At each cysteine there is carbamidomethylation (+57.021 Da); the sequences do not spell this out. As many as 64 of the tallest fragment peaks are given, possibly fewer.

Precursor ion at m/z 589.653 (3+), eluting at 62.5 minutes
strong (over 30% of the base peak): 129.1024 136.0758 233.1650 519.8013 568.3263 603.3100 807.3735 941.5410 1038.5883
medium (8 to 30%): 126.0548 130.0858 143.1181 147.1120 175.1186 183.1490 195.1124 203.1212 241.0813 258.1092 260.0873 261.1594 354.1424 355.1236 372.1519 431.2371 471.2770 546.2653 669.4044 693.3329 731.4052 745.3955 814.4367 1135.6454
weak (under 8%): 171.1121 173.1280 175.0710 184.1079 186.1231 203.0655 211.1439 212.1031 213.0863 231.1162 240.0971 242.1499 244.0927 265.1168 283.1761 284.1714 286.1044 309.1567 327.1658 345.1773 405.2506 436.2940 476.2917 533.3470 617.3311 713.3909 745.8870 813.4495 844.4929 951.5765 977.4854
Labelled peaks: 147.1120 -> y1, 603.3100 -> y6, 731.4052 -> y7, 844.4929 -> y8, 941.5410 -> y9, 471.2770 -> y9++, 1038.5883 -> y10, 519.8013 -> y10++, 1135.6454 -> y11, 568.3263 -> y11++, 261.1594 -> b2, 129.1024 -> y1-H2O, 130.0858 -> y1-NH3, 713.3909 -> y7-H2O, 233.1650 -> a2, 183.1490 -> int. PL-CO, 184.1079 -> int. NP-CO, 195.1124 -> int. PP, 211.1439 -> int. PL, 212.1031 -> int. NP, 240.0971 -> int. QE-H2O, 242.1499 -> int. IQ, 244.0927 -> int. EN, 258.1092 -> int. QE, 309.1567 -> int. NPP, 354.1424 -> int. QEN-H2O, 372.1519 -> int. QEN, 405.2506 -> int. PPPL, 436.2940 -> int. PPLK, 533.3470 -> int. PPPLK
Likeliest peptide: FIQENPPPLKPSQGSK, probability 0.99
Explained intensity: 61%; Bond coverage: 8 of 15; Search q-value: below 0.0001; Observed mass: 1765.937 Da; Order not fixed by the main ion series: F1-I2, Q3-N5, P11-S15

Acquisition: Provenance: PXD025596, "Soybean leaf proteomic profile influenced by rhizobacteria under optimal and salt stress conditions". Derived from Glycine max. Cleavage enzyme: trypsin. The experiment used Q Exactive HF as its mass spectrometer.